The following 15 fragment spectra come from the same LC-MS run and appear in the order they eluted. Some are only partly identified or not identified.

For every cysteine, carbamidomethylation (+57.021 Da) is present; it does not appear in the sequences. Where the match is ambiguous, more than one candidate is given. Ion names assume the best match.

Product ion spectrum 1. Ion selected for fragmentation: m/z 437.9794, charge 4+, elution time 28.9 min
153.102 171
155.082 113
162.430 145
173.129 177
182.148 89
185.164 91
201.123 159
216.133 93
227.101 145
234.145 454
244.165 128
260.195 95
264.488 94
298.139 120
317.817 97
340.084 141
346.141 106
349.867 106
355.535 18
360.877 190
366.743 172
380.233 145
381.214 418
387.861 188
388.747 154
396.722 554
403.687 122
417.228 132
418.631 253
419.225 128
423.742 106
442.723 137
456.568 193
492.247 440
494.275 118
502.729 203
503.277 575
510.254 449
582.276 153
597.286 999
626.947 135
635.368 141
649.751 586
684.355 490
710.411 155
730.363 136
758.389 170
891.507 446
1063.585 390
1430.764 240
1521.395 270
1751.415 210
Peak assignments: y5 597.286; b9(2+) 503.277; b7(2+) 396.722; y2 234.145; y4 510.254; b8 891.507; y4-18 492.247; y3 381.214; int TV-28 173.129; b13(2+) 758.389; int TV 201.123; int PE 227.101; int PEA 298.139; b9-18(2+) 494.275; y2-18 216.133
Top candidate: KKHPEATVNFSEFSK, probability 0.99
Precursor mass error: -0.5 ppm | Bond coverage: 7 of 14

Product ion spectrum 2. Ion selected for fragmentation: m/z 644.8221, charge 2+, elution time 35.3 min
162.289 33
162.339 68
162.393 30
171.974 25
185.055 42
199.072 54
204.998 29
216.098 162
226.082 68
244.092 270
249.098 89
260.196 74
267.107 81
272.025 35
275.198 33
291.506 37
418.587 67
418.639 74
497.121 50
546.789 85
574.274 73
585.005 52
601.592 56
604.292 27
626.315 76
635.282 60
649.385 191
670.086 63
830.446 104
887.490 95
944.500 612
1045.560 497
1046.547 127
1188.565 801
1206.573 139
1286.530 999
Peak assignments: y10 944.500; y11 1045.560; b2 244.092; a2 216.098; y8 830.446; y9 887.490; y2 260.196; b2-18 226.082
Top candidate: NETGGGEGVEVLK, probability 0.90
Precursor mass error: -0.8 ppm | Bond coverage: 5 of 12

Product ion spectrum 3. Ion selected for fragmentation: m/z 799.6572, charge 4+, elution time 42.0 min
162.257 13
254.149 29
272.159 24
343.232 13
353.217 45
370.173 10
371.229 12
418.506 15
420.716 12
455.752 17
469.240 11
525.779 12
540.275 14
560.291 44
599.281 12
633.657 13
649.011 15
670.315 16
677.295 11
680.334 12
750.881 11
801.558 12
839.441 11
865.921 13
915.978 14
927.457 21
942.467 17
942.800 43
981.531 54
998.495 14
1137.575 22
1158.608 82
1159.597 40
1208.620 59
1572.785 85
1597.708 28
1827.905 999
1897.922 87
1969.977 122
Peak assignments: y19 1827.905; y21 1969.977; y16 1572.785; y10 1158.608; b15-18 1208.620; b12 981.531; b4-18 353.217; y32(3+) M+1 942.800; b3-18 254.149; b3 272.159; b14-18 1137.575; y32(3+) 942.467; y18(2+) 865.921; y20(3+) 633.657; a4 343.232; b4 371.229; int PSGGAV 469.240; int PSGGA 370.173
Top candidate: LASVPSGGAVAASSAAAPSAGGSAAAPAAEEKKEEK, probability 0.90
Precursor mass error: -1.8 ppm | Bond coverage: 9 of 35

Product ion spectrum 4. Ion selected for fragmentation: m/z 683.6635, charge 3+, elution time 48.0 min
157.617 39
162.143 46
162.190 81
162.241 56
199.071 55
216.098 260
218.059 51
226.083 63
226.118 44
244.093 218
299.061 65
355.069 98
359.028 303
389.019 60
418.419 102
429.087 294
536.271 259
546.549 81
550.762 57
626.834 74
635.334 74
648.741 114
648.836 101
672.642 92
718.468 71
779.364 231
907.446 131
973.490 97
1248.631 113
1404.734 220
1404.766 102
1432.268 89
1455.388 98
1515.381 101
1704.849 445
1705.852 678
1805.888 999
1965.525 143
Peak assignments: y17 1805.888; y16 M+1 1705.852; y16 1704.849; a2 216.098; y4 536.271; y6 779.364; y12 1404.734; b2 244.093; y7 907.446; y10 1248.631; b2-18 226.083
Top candidate: NETGGGEGVEVLKNEPYEK, probability 0.90
Precursor mass error: -0.6 ppm | Bond coverage: 7 of 18

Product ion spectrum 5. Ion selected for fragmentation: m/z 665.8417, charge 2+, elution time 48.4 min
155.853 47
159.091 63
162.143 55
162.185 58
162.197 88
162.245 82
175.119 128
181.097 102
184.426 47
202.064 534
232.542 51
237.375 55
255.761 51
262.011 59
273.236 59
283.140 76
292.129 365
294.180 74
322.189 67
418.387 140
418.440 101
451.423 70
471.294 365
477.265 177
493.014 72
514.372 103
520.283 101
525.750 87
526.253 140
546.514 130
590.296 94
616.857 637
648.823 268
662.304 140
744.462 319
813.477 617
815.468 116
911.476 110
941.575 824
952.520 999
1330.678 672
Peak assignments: y8-98 941.575; parent 1330.678; parent-98(2+) 616.857; y7-98 813.477; y8-98(2+) 471.294; b2 292.129; y6 744.462; y1 175.119; y4 514.372; y8(2+) 520.283; b5-98 590.296
Top candidate: YQKS(ph)TELLIR, probability 0.95
Precursor mass error: -0.4 ppm | Bond coverage: 4 of 9

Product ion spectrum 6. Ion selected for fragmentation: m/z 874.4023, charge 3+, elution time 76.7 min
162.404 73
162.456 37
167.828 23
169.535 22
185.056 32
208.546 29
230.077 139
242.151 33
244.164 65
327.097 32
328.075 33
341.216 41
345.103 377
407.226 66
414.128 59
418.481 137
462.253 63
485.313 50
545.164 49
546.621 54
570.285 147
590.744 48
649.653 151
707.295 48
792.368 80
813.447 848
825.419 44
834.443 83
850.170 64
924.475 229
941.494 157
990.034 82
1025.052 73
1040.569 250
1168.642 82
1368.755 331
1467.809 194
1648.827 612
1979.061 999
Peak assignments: y18 1979.061; y7 813.447; b3 345.103; y12 1368.755; y9 1040.569; y8-17 924.475; y13 1467.809; y8 941.494; int PTENK 570.285; b2 230.077; y18(2+) 990.034; y10 1168.642; y7(2+) 407.226; y2 244.164; y8-18(2+) 462.253; b5-98 545.164; int IQV 341.216; int IQ 242.151; b3-17 328.075; b3-18 327.097
Top candidate: DNDMS(ph)PSNNVVSIQVQPTENKPK, probability 0.90
Precursor mass error: +0.4 ppm | Bond coverage: 10 of 22

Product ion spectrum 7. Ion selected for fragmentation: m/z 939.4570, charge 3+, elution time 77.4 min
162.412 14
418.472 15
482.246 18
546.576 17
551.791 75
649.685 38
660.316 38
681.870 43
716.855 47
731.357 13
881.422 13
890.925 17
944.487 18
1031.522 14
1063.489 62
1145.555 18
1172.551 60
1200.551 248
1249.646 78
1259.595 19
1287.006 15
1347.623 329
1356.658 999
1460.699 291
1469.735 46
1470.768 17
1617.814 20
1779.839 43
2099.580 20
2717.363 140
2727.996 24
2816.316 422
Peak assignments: y16 1356.658; b10 1347.623; b11 1460.699; b9 1200.551; b10-98 1249.646; b9-98(2+) 551.791; b8 1063.489; a9 1172.551; y17 1469.735; b11-98(2+) 681.870; y15 1259.595; b4-98 482.246; y13 1145.555; y10 944.487; y11 1031.522
Top candidate: RQNT(ph)IEQLHFIPGGGGSGGVASNQGVR, probability 0.90
Precursor mass error: -0.8 ppm | Bond coverage: 8 of 26

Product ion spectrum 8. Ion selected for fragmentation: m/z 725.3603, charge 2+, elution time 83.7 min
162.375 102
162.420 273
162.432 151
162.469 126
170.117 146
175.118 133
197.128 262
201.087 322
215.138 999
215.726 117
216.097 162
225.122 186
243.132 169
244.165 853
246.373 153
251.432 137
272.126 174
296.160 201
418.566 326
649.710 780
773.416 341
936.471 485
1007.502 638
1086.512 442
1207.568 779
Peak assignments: a2 215.138; y2 244.165; y11 1207.568; y9 1007.502; y8 936.471; y7 773.416; int AE 201.087; b3-18 296.160; b2-18 225.122; b2 243.132
Top candidate: EIAEAYDVLSDPK, probability 0.85; something else, probability 0.15
Precursor mass error: +1.8 ppm | Bond coverage: 5 of 12

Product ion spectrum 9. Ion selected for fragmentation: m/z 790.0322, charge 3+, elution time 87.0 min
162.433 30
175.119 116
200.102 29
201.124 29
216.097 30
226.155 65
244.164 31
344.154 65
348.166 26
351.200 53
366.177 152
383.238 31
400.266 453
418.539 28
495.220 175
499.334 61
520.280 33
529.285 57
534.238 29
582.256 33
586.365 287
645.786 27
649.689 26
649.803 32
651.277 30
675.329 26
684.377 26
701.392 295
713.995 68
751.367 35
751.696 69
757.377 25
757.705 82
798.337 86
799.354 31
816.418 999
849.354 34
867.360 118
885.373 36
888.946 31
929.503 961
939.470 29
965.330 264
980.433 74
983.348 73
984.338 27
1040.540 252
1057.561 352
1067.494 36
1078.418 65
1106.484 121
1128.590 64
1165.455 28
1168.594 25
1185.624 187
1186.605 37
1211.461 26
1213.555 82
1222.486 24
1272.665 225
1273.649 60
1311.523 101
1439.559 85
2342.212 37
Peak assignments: y7 816.418; y8 929.503; y3 400.266; y9 1057.561; y6 701.392; y5 586.365; b8-18 965.330; y9-17 1040.540; y11 1185.624; b4 495.220; b3 366.177; y1 175.119; b12 1311.523; b7-98 798.337; b12-98 1213.555; b8 983.348; y19(3+) 713.995; int PK 226.155; b9-18 1078.418; int SGAQ 344.154; y10 1128.590; y4 499.334; y9(2+) 529.285; y6(2+) 351.200; b8-98 885.373; y9-18(2+) 520.280; b5 582.256; y3-17 383.238; b6-98 651.277; int SGA 216.097; int AQ 200.102; a2 201.124; b10-18 1165.455; b3-18 348.166; parent-98(3+) 757.377; y11-17 1168.594; b11-18 1222.486
Top candidate: DLHESS(ph)FSLSGAQIDDSVPKR, probability 0.90; DLHES(ph)SFSLSGAQIDDSVPKR, probability 0.05
The site of the modification is ambiguous.
Precursor mass error: +0.2 ppm | Bond coverage: 15 of 20

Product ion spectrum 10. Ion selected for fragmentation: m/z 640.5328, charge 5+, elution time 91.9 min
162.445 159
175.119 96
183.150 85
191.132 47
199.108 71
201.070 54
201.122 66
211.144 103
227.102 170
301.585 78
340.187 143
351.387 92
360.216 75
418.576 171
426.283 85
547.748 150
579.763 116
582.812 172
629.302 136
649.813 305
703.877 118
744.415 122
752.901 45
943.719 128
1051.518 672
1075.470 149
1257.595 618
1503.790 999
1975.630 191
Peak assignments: y13 1503.790; y9 1051.518; b11 1257.595; y10(2+) 582.812; int EP 227.102; int PEI 340.187; b11(2+) 629.302; y12(2+) 703.877; b10(2+) 579.763; int PI 211.144; y1 175.119; int PI-28 183.150; int EP-28 199.108; int SI 201.122
Top candidate: YASICQQHGIVPIVEPEILPDGDHNLKR, probability 0.90
Precursor mass error: -0.5 ppm | Bond coverage: 7 of 27

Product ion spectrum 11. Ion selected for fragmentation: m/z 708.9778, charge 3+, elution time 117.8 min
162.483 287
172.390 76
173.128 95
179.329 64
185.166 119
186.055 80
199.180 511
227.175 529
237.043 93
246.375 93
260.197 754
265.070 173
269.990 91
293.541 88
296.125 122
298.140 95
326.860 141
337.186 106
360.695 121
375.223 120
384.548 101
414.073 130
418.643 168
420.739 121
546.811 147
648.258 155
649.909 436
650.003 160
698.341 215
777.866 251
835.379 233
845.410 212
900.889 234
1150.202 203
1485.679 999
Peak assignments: y13 1485.679; y2 260.197; b2 227.175; a2 199.180; y14-98(2+) 777.866; y16-98(2+) 900.889; y15-98(2+) 835.379; y6 698.341; y7 845.410; int MDS(ph) 414.073; y3 375.223
Top candidate: ILMDS(ph)PEDADIFHGEDIK, probability 0.90
Precursor mass error: -0.3 ppm | Bond coverage: 6 of 17

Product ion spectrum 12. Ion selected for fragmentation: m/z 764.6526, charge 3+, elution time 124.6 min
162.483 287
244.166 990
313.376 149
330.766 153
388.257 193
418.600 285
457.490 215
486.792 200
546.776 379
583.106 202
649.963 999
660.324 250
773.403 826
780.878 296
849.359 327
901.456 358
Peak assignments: y2 244.166; y7 773.403; y8 901.456; y6 660.324
Top candidate: DLHES(ph)SFSLS(ph)GAQIDDSVPK, probability 0.10; DLHES(ph)SFS(ph)LSGAQIDDSVPK, probability 0.10; DLHESS(ph)FSLS(ph)GAQIDDSVPK, probability 0.10; DLHESSFS(ph)LS(ph)GAQIDDSVPK, probability 0.10; something else, probability 0.60
The site of the modification is ambiguous.

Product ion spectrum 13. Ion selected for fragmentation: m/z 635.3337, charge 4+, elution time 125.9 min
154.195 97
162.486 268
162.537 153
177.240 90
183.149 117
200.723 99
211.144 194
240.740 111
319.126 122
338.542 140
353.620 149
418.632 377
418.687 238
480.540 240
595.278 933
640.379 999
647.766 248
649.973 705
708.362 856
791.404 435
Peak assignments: y6 640.379; b6 595.278; b7 708.362; b8-18 791.404; int PL 211.144; int PL-28 183.149
Top candidate: TGHADLLTPLLTKLS(ph)PCPASPLR, probability 0.45; TGHADLLT(ph)PLLTKLSPCPASPLR, probability 0.10; something else, probability 0.45
The site of the modification is ambiguous.

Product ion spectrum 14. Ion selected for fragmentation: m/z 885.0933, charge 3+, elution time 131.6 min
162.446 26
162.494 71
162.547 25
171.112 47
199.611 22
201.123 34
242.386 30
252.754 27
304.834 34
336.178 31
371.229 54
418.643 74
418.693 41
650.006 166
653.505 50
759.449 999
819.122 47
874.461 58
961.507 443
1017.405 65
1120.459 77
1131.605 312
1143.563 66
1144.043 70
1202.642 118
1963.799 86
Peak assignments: y6 759.449; y8 961.507; y10 1131.605; y11 1202.642; y21-98(2+) 1143.563; y7 874.461; b4 371.229; b2 171.112; int VT 201.123
Top candidate: GLVTSSYS(ph)PEHNVAGISDPFLQVR, probability 0.60; GLVTSS(ph)YSPEHNVAGISDPFLQVR, probability 0.15; GLVTS(ph)SYSPEHNVAGISDPFLQVR, probability 0.10; something else, probability 0.15
The site of the modification is ambiguous.

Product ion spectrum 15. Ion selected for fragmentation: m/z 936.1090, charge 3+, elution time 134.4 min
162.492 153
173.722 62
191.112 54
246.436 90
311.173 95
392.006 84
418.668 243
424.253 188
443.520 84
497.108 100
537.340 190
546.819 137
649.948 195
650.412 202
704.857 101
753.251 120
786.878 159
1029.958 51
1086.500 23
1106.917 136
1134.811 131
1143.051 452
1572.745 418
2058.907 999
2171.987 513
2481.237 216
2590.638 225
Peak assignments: y18 2058.907; y19 2171.987; y20(2+) 1143.051; y14 1572.745; b7-98 650.412; b6-98 537.340; b5-98 424.253; y14(2+) 786.878; b4-98 311.173; y18(2+) 1029.958; y19(2+) 1086.500
Top candidate: GIS(ph)ALLLNQEDPEGQLSAEEEEARK, probability 0.60; something else, probability 0.40

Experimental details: Sample organism: Carassius carassius. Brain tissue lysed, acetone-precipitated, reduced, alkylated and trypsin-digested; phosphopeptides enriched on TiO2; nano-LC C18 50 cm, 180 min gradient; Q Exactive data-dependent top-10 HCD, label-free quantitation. The sample: material: brain; extract: phosphopeptides (TiO2 enrichment). Enzyme used for proteolysis: trypsin. Spectrometer: Q Exactive.